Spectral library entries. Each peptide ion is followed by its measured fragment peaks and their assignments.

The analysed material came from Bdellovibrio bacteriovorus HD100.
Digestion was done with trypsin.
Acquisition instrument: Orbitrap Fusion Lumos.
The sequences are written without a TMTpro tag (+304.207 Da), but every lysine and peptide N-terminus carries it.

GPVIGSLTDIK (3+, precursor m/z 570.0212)
173.128		3 = int. SL-CO
201.123		4 = int. SL
215.139		3 = int. LT
217.082		4 = int. TD
226.815		8
226.832		4
230.148		5
230.170		3
233.180		3
240.134		8
284.160		3
305.214		6 = tag ion
312.155		3 = int. LTD-H2O
330.166		2 = int. LTD
336.224		13
341.182		4
362.235		18 = b1+
364.734		14
388.288		3
399.245		4
408.251		2
434.291		1 = y1-NH3+
438.198		1
438.279		1 = y5-H2O++
441.791		3
450.316		3
451.319		80 = y1+
456.208		3
459.288		2 = b2+
515.314		2
522.357		2
530.362		19 = a3+
557.353		5
558.356		100 = b3+
564.403		34 = y2+
609.388		2
643.446		5 = a4+
654.340		6
670.437		2
671.440		30 = b4+
678.424		1
679.430		27 = y3+
689.415		1
728.461		21 = b5+
762.466		3 = y4-H2O+
780.477		27 = y4+
785.384		6
787.499		3 = a6+
796.481		2
797.483		38 = b6-H2O+
814.487		1
815.493		26 = b6+
815.591		1
875.550		1 = y5-H2O+
893.564		1 = y5+
898.469		2
928.581		3 = b7+
969.499		1
978.484		1
1019.604		1 = y7-H2O+
1037.609		1 = y7+
1144.648		5 = b9+
Assignment confidence: 0.99

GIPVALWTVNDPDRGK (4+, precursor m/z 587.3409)
110.071		7
159.091		19 = W immonium
209.766		6
217.133		7
226.825		100
241.436		6
286.690		26
306.245		7
332.725		11 = y3++
362.234		9 = b1+
380.595		6
397.932		5
438.764		60 = y5++
447.324		8 = a2+
451.320		12 = y1+
475.319		63 = b2+
477.058		7
553.299		13 = y7++
566.346		7
602.832		17 = y8++
653.356		60 = y9++
671.440		28 = b4+
688.433		15
710.014		6
742.477		42 = b5+
745.405		10
746.396		22 = y10++
801.512		7
855.563		9 = b6+
856.566		9 = b6+ 13C
863.080		5
1248.709		6
2369.617		7
Assignment confidence: 0.99

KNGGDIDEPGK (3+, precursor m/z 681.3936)
221.084		14
225.043		33
226.816		55
226.832		21
230.170		29
233.180		7
239.094		42
288.202		9
295.103		11
299.061		34
303.200		9 = y3++
305.214		17 = tag ion
369.260		15 = b1++
388.291		7
426.282		6 = b2++
444.257		15
451.282		8
451.316		26 = y1+
454.792		8 = b3++
508.340		23 = y2+
540.315		6
540.817		89 = b5++
555.292		7
597.359		9 = b6++
605.393		100 = y3+
649.382		19
654.873		86 = b7++
675.389		17 = prec-H2O+++
705.397		22
716.424		29 = y4-H2O+
719.392		54 = b8++
734.437		26 = y4+
745.407		11
799.495		7
849.465		18 = y5+
869.485		10
932.510		17
941.021		67
943.023		70
962.548		21 = y6+
1080.628		11 = b5+
1086.505		9
1140.626		7
1147.604		15
1151.612		12
1154.629		9
1261.617		7
1276.649		11
1280.654		8
1282.660		7
1305.652		9 = y10+
1308.739		22 = b7+
1437.786		11 = b8+
1438.789		12 = b8+ 13C
1719.910		29
1721.873		8
1723.910		11
1727.917		20
1729.942		12
1731.928		19
1733.938		10
Assignment confidence: 0.99